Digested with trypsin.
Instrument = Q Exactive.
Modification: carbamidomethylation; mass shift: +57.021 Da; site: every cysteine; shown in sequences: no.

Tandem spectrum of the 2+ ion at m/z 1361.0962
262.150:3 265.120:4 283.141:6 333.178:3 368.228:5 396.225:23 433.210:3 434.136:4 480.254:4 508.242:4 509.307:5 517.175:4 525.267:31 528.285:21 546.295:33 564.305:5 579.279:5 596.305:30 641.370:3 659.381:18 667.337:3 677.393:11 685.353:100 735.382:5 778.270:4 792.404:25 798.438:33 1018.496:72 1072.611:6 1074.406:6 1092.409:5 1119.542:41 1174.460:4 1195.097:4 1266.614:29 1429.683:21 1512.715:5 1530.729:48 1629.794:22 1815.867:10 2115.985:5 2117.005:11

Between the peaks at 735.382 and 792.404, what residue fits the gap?
The match is glycine (G): gap 57.022, residue mass 57.021.

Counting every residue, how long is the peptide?
Its length is 24 residues.

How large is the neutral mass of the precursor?
Subtract 1.00728 from the m/z and multiply the result by 2: 2720.178 Da.

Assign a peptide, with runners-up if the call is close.
CSADTAGDQWVTYFTPEGPTFQSR (confidence 99%)

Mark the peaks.
- 1018.50: y9
- 1530.73: y13
- 1119.54: y10
- 1266.61: y11
- 792.40: y7
- 1629.79: y14
- 1429.68: y12
- 2117.01: y18 13C
- 1815.87: y15
- 1074.41: b10-H2O
- 735.38: y6
- 2115.99: y18
- 1512.72: y13-H2O
- 1092.41: b10
- 434.14: b4
- 1174.46: b11-NH3
- 778.27: b8
- 265.12: int(TY)
- 517.18: b5-H2O
- 262.15: y2

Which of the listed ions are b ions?
b4, b8 and b10.

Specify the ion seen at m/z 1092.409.
At m/z 1092.409 the ion is b10, which denotes the first 10 residues (CSADTAGDQW), charge 1+.

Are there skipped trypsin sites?
There are none.

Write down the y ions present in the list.
y2, y6, y7, y9, y10, y11, y12, y13, y14, y15 and y18.